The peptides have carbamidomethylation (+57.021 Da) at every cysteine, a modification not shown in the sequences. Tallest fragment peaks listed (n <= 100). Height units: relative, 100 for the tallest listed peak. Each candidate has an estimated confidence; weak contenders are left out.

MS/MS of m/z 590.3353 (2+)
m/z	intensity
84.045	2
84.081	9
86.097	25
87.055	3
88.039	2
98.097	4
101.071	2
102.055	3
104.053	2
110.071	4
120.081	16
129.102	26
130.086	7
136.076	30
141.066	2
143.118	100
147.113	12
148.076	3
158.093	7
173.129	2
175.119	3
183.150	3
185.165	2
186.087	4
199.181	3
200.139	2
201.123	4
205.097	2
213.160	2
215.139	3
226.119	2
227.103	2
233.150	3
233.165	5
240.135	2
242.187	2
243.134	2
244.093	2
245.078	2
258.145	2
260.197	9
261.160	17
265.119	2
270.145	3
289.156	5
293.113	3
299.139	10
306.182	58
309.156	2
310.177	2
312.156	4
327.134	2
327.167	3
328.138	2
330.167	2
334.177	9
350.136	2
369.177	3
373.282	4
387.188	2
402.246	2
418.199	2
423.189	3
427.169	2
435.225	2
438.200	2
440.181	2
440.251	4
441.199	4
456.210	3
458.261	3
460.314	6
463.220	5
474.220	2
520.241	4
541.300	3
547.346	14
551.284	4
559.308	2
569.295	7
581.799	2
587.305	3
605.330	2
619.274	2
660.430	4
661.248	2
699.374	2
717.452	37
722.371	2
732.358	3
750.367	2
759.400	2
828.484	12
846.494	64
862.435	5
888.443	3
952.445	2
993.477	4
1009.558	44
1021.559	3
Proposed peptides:
1) [Acetyl]-KYSSEGLILK: 0.95
Modified residues: acetylation on the N-terminus
Elemental formula: C54H90N12O17
Calculated mass: 1178.6547 Da
Precursor error: +1.1 ppm
Neutral mass: 1178.656 Da
Interpreted peaks:
mz,ion
147.113,y(1)
260.197,y(2)
373.282,y(3)
846.494,y(8)
1009.558,y(9)
334.177,b(2)
129.102,y(1)-H2O
130.086,y(1)-NH3
242.187,y(2)-H2O
828.484,y(8)-H2O
619.274,b(5)-H2O
143.118,a(1)
306.182,a(2)
387.188,internal SEGL
84.045,imm. E-H2O
84.081,imm. K-NH3
86.097,imm. L/I
102.055,imm. E
136.076,imm. Y

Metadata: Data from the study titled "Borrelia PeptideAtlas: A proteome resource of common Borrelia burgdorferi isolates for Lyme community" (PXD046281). The analysed material came from Borreliella burgdorferi. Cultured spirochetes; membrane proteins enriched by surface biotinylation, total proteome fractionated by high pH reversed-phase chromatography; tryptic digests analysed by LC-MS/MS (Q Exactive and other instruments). Conditions of this sample: run type: fraction series; strain: B31-5A4; extract: total proteome, high pH reversed-phase fractionation; fraction: fraction 5.